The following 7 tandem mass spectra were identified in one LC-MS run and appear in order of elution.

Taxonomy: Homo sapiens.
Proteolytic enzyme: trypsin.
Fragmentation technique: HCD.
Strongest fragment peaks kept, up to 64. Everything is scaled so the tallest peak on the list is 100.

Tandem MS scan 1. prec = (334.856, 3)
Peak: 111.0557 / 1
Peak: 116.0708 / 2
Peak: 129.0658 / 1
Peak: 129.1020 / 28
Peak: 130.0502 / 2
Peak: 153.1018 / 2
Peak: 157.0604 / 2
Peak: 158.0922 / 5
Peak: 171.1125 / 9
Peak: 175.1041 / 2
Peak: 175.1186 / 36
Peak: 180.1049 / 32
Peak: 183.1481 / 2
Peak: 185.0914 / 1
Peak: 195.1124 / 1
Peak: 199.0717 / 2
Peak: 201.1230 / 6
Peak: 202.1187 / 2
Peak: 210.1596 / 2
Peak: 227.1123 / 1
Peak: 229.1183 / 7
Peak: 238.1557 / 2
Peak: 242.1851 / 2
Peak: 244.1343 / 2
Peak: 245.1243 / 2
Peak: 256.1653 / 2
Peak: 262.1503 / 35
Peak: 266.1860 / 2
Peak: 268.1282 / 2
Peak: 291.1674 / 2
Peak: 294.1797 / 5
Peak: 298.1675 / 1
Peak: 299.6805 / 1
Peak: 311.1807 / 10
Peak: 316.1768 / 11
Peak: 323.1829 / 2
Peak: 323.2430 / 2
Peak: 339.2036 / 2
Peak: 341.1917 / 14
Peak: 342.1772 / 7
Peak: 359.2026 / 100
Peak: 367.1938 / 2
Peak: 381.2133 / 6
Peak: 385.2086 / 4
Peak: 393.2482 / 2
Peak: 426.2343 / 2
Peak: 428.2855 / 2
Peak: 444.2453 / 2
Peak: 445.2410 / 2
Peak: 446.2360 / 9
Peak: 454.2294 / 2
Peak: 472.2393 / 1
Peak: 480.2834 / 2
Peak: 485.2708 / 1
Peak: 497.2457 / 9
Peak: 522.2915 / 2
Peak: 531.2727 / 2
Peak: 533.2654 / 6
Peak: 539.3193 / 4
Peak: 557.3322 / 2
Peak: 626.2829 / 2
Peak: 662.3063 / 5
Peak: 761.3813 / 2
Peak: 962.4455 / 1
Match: LKVESSPSR
P(correct): 99%
Share of listed intensity explained: 66%
Explained peaks: y1 at 175.1186; y2 at 262.1503; y3 at 359.2026; y3^2 at 180.1049; y4 at 446.2360; y5 at 533.2654; y6 at 662.3063; y7 at 761.3813; y8^2 at 445.2410; b2 at 242.1851; b5 at 557.3322; y1-NH3 at 158.0922; y2-NH3 at 245.1243; y3-H2O at 341.1917; y3-NH3 at 342.1772; b3-H2O at 323.2430; b5-H2O at 539.3193; internal-SP at 185.0914; internal-VE-CO at 201.1230; internal-VE at 229.1183; internal-KVES at 444.2453

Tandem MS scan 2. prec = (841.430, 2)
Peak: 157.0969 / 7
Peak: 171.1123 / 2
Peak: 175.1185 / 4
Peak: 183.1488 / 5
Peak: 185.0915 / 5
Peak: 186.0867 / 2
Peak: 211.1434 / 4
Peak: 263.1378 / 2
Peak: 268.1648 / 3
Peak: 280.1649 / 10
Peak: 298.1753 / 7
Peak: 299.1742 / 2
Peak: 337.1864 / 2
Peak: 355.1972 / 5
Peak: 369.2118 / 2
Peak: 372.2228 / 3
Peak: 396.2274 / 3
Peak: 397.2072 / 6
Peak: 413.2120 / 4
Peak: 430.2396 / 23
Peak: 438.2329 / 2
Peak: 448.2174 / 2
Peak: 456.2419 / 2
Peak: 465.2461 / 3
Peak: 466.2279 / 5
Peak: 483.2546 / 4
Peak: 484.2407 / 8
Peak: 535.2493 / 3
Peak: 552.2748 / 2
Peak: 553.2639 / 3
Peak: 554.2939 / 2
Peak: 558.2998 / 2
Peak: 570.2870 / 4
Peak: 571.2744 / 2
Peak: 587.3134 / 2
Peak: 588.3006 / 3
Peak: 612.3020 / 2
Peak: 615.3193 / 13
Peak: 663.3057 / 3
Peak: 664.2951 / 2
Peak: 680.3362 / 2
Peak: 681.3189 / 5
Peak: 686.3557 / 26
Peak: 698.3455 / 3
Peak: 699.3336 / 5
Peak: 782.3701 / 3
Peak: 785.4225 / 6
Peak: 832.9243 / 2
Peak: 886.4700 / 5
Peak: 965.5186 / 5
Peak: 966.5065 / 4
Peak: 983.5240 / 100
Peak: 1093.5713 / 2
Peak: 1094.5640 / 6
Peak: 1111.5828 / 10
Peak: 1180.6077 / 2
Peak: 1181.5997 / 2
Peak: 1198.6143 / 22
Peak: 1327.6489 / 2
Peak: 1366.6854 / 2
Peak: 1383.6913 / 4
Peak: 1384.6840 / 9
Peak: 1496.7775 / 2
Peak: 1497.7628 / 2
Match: SPLGQSQPTVAGQPSAR selected as M+1
P(correct): 90%
Share of listed intensity explained: 84%
Explained peaks: y1 at 175.1185; y4 at 430.2396; y5 at 558.2998; y6 at 615.3193; y7 at 686.3557; y8 at 785.4225; y9 at 886.4700; y10 at 983.5240; y11 at 1111.5828; y12 at 1198.6143; y14 at 1383.6913; y15 at 1496.7775; b2 at 185.0915; b3 at 298.1753; b4 at 355.1972; b5 at 483.2546; b6 at 570.2870; b7 at 698.3455; y4-NH3 at 413.2120; y10-H2O at 965.5186; y10-NH3 at 966.5065; y11-H2O at 1093.5713; y11-NH3 at 1094.5640; y12-H2O at 1180.6077; b3-H2O at 280.1649; b4-H2O at 337.1864; b5-H2O at 465.2461; b5-NH3 at 466.2279; b6-H2O at 552.2748; b6-NH3 at 553.2639; b7-H2O at 680.3362; b7-NH3 at 681.3189; a2 at 157.0969; internal-LG at 171.1123; internal-PL-CO at 183.1488; internal-GQ at 186.0867; internal-PL at 211.1434; internal-PLG at 268.1648; internal-PTVA at 369.2118; internal-PTVAGQ at 554.2939; y14 isotope at 1384.6840

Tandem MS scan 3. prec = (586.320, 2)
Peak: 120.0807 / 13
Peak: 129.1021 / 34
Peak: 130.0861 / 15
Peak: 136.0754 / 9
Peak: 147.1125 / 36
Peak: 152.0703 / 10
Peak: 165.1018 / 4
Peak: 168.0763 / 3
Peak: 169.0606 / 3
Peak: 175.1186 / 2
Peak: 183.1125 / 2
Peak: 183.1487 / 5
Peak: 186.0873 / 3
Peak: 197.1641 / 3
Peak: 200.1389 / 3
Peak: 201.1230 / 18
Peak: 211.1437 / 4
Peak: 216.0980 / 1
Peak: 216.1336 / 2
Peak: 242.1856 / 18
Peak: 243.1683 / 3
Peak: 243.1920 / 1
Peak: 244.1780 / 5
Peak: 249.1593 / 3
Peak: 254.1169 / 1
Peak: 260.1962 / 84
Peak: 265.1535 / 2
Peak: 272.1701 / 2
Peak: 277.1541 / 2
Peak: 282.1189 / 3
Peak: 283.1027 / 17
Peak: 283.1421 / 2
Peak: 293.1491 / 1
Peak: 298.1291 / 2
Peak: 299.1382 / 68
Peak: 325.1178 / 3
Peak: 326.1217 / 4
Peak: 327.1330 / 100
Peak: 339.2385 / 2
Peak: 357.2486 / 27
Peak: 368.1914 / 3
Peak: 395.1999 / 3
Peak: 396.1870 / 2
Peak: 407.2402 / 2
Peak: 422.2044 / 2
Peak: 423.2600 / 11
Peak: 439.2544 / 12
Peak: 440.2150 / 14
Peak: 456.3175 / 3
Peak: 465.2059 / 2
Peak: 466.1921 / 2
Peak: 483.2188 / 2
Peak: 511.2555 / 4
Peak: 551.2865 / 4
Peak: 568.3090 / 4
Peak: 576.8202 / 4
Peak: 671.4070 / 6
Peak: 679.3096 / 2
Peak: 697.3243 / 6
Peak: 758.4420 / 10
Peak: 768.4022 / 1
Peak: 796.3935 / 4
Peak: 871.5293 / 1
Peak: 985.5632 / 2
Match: QGNLSSQVPLK selected as M+1
P(correct): 90%
Share of listed intensity explained: 47%
Explained peaks: y1 at 147.1125; y2 at 260.1962; y3 at 357.2486; y4 at 456.3175; y6 at 671.4070; y7 at 758.4420; y8 at 871.5293; y9 at 985.5632; b2 at 186.0873; y1-H2O at 129.1021; y1-NH3 at 130.0861; y2-H2O at 242.1856; y2-NH3 at 243.1683; y3-H2O at 339.2385; b2-H2O at 168.0763; b2-NH3 at 169.0606; b3-H2O at 282.1189; b3-NH3 at 283.1027; b4-H2O at 395.1999; b4-NH3 at 396.1870; b5-NH3 at 483.2188; b7-H2O at 697.3243; b8-H2O at 796.3935; precursor-H2O^2 at 576.8202

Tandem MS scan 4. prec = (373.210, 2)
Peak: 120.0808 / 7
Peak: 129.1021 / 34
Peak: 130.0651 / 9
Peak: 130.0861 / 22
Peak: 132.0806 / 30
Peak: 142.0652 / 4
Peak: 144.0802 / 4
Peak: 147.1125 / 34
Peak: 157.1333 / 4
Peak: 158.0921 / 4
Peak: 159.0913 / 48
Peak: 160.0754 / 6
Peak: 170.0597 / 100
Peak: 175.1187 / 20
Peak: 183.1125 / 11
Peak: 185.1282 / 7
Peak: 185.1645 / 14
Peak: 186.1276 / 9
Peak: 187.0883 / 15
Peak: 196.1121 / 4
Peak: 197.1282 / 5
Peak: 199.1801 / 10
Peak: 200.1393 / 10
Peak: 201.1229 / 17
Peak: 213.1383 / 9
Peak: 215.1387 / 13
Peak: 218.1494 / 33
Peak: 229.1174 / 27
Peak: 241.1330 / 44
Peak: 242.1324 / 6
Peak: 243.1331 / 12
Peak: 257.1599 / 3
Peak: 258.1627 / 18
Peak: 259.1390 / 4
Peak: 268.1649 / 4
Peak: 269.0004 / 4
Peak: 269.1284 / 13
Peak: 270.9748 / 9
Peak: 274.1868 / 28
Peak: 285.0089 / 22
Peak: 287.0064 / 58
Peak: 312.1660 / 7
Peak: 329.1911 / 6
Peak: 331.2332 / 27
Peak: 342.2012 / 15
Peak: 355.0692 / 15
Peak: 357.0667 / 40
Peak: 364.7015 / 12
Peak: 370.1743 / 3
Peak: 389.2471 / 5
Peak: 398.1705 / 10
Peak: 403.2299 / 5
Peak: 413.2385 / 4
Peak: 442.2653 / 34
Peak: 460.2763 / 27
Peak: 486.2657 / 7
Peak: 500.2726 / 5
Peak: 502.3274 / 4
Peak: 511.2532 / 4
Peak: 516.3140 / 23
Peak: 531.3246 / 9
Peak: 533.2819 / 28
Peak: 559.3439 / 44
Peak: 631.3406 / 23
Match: N(+0.98)AVELAK
P(correct): 85%
Share of listed intensity explained: 28%
Explained peaks: y1 at 147.1125; y2 at 218.1494; y3 at 331.2332; y4 at 460.2763; y5 at 559.3439; y1-H2O at 129.1021; y1-NH3 at 130.0861; y2-H2O at 200.1393; y2-NH3 at 201.1229; y4-H2O at 442.2653; internal-VEL at 342.2012; internal-AVEL at 413.2385

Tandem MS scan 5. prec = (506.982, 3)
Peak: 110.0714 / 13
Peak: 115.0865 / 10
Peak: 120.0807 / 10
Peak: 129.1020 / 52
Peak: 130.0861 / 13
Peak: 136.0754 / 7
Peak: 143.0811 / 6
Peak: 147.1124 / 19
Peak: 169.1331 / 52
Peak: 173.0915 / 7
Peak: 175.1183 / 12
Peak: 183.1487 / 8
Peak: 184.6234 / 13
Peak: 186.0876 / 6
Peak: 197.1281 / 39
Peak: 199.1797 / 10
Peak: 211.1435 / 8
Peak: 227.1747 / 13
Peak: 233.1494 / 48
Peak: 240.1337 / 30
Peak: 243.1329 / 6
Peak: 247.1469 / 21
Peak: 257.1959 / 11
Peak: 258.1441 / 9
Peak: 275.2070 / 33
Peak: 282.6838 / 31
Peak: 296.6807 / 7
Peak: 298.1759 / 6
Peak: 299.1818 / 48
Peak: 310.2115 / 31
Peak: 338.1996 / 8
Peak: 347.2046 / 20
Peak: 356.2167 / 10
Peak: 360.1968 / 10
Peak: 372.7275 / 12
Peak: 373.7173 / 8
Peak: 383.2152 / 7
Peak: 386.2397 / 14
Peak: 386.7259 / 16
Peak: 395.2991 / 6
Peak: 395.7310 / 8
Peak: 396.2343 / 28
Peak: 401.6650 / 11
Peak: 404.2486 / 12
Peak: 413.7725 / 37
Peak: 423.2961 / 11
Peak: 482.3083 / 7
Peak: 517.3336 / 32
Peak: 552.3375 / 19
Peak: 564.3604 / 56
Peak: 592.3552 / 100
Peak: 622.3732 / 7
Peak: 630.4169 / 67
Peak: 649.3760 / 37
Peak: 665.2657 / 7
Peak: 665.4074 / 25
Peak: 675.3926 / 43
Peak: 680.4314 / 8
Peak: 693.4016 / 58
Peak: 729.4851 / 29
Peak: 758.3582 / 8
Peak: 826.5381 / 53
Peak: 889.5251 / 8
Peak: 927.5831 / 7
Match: AARPPVTPVLLEKK
P(correct): 99%
Share of listed intensity explained: 79%
Explained peaks: y1 at 147.1124; y2 at 275.2070; y3 at 404.2486; y4 at 517.3336; y5 at 630.4169; y6 at 729.4851; y7 at 826.5381; y7^2 at 413.7725; y8 at 927.5831; b2 at 143.0811; b3 at 299.1818; b4 at 396.2343; b5^2 at 247.1469; b6 at 592.3552; b6^2 at 296.6807; b7 at 693.4016; b7^2 at 347.2046; b8^2 at 395.7310; b9 at 889.5251; y1-H2O at 129.1020; y1-NH3 at 130.0861; y2-H2O at 257.1959; y3-H2O at 386.2397; b7-H2O at 675.3926; b7-H2O^2 at 338.1996; b8-H2O^2 at 386.7259; a2 at 115.0865; a6 at 564.3604; a7 at 665.4074; internal-PV-CO at 169.1331; internal-PV at 197.1281; internal-LL-CO at 199.1797; internal-LL at 227.1747; internal-EK-H2O at 240.1337; internal-LE at 243.1329; internal-EK at 258.1441; internal-PVT at 298.1759; internal-PVL at 310.2115; internal-LLE at 356.2167; internal-PVLL at 423.2961; internal-PVLLE at 552.3375; internal-PVLLEK at 680.4314

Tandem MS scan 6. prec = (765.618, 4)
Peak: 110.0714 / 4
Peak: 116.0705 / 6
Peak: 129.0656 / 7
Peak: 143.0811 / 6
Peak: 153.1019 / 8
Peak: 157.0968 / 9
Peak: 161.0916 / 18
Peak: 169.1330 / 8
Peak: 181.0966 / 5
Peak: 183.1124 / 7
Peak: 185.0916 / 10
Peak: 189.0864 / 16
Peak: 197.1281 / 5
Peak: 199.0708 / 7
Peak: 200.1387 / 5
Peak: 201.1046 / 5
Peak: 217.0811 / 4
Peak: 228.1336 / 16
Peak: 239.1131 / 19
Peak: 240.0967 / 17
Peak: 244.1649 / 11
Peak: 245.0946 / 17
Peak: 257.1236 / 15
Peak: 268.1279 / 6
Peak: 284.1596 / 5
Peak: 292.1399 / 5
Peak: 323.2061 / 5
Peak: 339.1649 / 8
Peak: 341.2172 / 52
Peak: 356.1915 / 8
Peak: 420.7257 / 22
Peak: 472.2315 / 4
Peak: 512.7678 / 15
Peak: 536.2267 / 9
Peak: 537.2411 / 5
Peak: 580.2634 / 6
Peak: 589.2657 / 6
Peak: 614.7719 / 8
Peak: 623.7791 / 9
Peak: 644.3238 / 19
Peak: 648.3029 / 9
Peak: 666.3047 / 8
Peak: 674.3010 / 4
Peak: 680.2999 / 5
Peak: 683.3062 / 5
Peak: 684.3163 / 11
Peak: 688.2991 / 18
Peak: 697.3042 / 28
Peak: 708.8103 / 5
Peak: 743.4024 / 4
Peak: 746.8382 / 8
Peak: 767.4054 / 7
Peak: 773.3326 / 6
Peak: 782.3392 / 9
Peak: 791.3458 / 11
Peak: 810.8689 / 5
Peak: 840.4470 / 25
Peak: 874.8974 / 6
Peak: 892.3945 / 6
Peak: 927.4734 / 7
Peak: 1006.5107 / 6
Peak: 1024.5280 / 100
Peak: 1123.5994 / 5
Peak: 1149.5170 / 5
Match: TSPM(+15.99)PGHPTASPTSSEVQQVPSPVSSEPPK
P(correct): 90%
Share of listed intensity explained: 66%
Explained peaks: y2 at 244.1649; y3 at 341.2172; y6 at 644.3238; y8 at 840.4470; y8^2 at 420.7257; y9 at 927.4734; y10 at 1024.5280; y10^2 at 512.7678; y11 at 1123.5994; b2 at 189.0864; b12^2 at 589.2657; b14^2 at 683.3062; b16^2 at 791.3458; y3-H2O at 323.2061; y10-H2O at 1006.5107; b3-H2O at 268.1279; b12-H2O^2 at 580.2634; b14-H2O^2 at 674.3010; b16-H2O^2 at 782.3392; a2 at 161.0916; internal-SP-CO at 157.0968; internal-VP-CO at 169.1330; internal-SP at 185.0916; internal-VP at 197.1281; internal-SE-H2O at 199.0708; internal-VQ-CO at 200.1387; internal-SE at 217.0811; internal-VQ at 228.1336; internal-PM(+15.99) at 245.0946; internal-QQ at 257.1236; internal-VPS at 284.1596; internal-PGH at 292.1399; internal-VQQ at 356.1915; internal-PM(+15.99)PGH at 536.2267; immonium H at 110.0714

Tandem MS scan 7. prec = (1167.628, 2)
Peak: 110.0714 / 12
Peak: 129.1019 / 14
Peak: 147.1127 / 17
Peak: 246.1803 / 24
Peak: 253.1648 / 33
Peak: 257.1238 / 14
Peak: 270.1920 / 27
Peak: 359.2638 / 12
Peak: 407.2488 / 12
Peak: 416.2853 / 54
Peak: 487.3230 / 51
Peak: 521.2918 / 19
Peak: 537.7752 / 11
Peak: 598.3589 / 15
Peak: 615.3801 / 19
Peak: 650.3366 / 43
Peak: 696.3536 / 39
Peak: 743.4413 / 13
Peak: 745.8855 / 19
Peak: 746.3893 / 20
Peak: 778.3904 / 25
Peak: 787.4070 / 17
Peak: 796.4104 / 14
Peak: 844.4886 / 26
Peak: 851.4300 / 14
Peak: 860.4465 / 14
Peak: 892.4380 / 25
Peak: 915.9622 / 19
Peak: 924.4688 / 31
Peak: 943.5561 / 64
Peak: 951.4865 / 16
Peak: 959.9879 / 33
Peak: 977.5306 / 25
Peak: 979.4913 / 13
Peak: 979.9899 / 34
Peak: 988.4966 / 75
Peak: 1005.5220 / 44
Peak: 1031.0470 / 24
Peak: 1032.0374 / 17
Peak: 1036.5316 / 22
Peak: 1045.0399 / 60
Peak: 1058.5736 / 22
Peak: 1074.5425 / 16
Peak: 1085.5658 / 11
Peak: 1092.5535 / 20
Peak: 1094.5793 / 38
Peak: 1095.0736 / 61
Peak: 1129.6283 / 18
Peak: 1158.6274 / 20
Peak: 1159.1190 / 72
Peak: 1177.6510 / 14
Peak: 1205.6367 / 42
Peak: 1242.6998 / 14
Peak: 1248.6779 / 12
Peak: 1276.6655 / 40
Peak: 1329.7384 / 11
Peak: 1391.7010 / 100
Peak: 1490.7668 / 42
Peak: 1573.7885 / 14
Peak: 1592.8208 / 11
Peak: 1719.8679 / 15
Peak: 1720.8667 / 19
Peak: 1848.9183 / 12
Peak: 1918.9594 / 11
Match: IRHNEQNLSLADVTQQAGLVK
P(correct): 99%
Share of listed intensity explained: 94%
Explained peaks: y1 at 147.1127; y2 at 246.1803; y3 at 359.2638; y4 at 416.2853; y5 at 487.3230; y6 at 615.3801; y7 at 743.4413; y8 at 844.4886; y9 at 943.5561; y10 at 1058.5736; y11 at 1129.6283; y12 at 1242.6998; y13 at 1329.7384; b2 at 270.1920; b3 at 407.2488; b4 at 521.2918; b5 at 650.3366; b6 at 778.3904; b7 at 892.4380; b8 at 1005.5220; b9 at 1092.5535; b10 at 1205.6367; b11 at 1276.6655; b12 at 1391.7010; b12^2 at 696.3536; b13 at 1490.7668; b13^2 at 745.8855; b14^2 at 796.4104; b15 at 1719.8679; b15^2 at 860.4465; b16^2 at 924.4688; b17 at 1918.9594; b17^2 at 959.9879; b18^2 at 988.4966; b19^2 at 1045.0399; b20^2 at 1094.5793; y1-H2O at 129.1019; y6-NH3 at 598.3589; b2-NH3 at 253.1648; b9-H2O at 1074.5425; b14-H2O at 1573.7885; b14-H2O^2 at 787.4070; b15-H2O^2 at 851.4300; b16-NH3^2 at 915.9622; b18-H2O^2 at 979.4913; b18-NH3^2 at 979.9899; b19-NH3^2 at 1036.5316; b20-H2O^2 at 1085.5658; a8 at 977.5306; a11 at 1248.6779; precursor-H2O^2 at 1158.6274; precursor-NH3^2 at 1159.1190; internal-QQ at 257.1238; immonium H at 110.0714; b13^2 isotope at 746.3893; b20^2 isotope at 1095.0736; b15 isotope at 1720.8667